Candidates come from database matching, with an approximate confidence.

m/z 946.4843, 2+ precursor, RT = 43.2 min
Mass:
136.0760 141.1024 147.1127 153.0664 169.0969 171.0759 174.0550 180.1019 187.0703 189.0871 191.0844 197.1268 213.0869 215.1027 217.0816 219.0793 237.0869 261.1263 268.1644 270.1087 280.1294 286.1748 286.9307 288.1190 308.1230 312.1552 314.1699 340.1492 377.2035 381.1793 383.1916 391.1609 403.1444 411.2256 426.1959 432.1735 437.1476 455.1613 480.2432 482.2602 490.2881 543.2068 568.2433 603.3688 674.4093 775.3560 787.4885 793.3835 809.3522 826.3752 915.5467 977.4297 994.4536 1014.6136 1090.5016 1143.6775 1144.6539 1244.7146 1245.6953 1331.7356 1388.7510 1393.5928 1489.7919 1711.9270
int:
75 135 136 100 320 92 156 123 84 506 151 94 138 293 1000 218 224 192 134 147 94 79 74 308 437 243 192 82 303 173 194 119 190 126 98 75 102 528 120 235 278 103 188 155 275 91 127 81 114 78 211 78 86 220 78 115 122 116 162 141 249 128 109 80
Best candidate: SEADTGSTEVQIALLTEK, fairly high, 90%
Modifications: none | Molecular formula: C79H134N20O33 | Explained intensity: 42%
Peaks accounted for:
147.1127	y1
187.0703	int(AD)
189.0871	a2
217.0816	b2
270.1087	b3-H2O
288.1190	b3
377.2035	y3
403.1444	b4
490.2881	y4
543.2068	b6-H2O
603.3688	y5
674.4093	y6
787.4885	y7
915.5467	y8
1014.6136	y9
1143.6775	y10
1244.7146	y11
1331.7356	y12
1388.7510	y13
1489.7919	y14

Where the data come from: The protease here was trypsin. Fragmentation: HCD; instrument: Q Exactive HF.